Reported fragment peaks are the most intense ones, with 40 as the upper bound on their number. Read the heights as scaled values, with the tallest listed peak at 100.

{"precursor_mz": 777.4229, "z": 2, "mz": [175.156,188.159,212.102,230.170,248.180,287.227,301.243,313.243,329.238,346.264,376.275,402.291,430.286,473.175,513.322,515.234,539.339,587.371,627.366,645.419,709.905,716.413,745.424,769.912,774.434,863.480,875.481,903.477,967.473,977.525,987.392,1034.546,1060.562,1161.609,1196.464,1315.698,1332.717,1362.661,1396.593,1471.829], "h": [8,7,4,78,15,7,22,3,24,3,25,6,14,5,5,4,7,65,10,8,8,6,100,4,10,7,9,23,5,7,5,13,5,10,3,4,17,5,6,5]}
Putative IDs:
* (tmt)-VTM(ox)NFEPNK(tmt) - 99%
Chemical formula: C63[13C]8H114N14[15N]2O20S
Calculated mass: 1552.8325 Da
Explained intensity: 74%
Bond coverage: 7 of 8
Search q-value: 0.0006
Measured neutral mass: 1552.831 Da
Order taken from the database: P7-N8
Identified fragments:
230.170 → whole tag
301.243 → a1
329.238 → b1
376.275 → y1
402.291 → a2
430.286 → b2
513.322 → b3-CH4SO
587.371 → y3
627.366 → b4-CH4SO
716.413 → y4
745.424 → p-CH4SO(2+)
774.434 → b5-CH4SO
863.480 → y5
903.477 → b6-CH4SO
967.473 → b6
977.525 → y6
1060.562 → y7-CH4SO
1161.609 → y8-CH4SO

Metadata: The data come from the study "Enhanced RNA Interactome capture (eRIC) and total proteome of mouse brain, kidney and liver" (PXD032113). Sample organism: Mus musculus. Experimental condition: strain: C57BL/6J; genotype: wild type. The peptides result from digestion with trypsin. The measurements were made on Orbitrap Fusion Lumos.